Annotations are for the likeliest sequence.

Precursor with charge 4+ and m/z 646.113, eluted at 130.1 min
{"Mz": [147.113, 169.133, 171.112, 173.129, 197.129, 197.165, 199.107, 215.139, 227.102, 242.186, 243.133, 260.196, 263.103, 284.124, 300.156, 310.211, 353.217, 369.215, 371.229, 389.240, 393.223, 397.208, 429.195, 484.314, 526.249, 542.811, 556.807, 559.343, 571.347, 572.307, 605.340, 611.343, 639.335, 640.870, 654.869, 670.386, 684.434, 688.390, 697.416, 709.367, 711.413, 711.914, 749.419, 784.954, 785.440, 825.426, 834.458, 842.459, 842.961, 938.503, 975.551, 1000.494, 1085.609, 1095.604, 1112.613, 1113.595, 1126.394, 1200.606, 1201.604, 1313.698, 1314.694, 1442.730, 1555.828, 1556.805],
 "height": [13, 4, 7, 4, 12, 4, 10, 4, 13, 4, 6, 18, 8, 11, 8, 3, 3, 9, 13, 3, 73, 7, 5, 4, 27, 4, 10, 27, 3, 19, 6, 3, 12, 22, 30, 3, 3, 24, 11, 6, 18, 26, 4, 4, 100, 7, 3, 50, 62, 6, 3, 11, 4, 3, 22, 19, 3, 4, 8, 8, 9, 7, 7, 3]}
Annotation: y_1 147.113, y_2 260.196, y_3 389.240, y_5 559.343, y_6 688.390, y_7 785.440, y_7²⁺ 393.223, b_2 242.186, b_3 371.229, b_4 484.314, b_5 571.347, b_6 684.434, b_9 975.551, b_10 1112.613, b_10²⁺ 556.807, b_11²⁺ 605.340, b_12²⁺ 654.869, b_13²⁺ 711.413, b_14²⁺ 784.954, b_15²⁺ 842.459, y_6-H2O 670.386, y_10-NH3²⁺ 572.307, b_3-H2O 353.217, int PV-CO 169.133, int LG 171.112, int PV 197.129, int PE-CO 199.107, int LE-CO 215.139, int PE 227.102, int LE 243.133, int FD 263.103, int PEG 284.124, int EGI 300.156, int PVI 310.211, int IPEG 397.208, int EGIE 429.195, int PEGIE 526.249, int PEGIEI 639.335, b_13²⁺ M+1 711.914, b_15²⁺ M+1 842.961
Ranking:
- KLELSLGFSHPVIFDIPEGIEIK (prob. 0.99)
Elemental formula: C122H193N27O34 | Calculated monoisotopic mass: 2580.4203 Da | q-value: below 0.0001 | Protein: Large ribosomal subunit protein uL6 (rplF, Q6MJ27) | Order not fixed by the main ion series: K1-L2, G7-S9, G19-I20

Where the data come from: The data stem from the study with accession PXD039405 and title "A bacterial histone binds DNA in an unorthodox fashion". Sample details: organism: Bdellovibrio bacteriovorus; material: cells; extract: whole cell extract; method: Q Exactive, HCD, 120 min gradient. Digestion was done with trypsin. For these spectra the fragmentation method was HCD.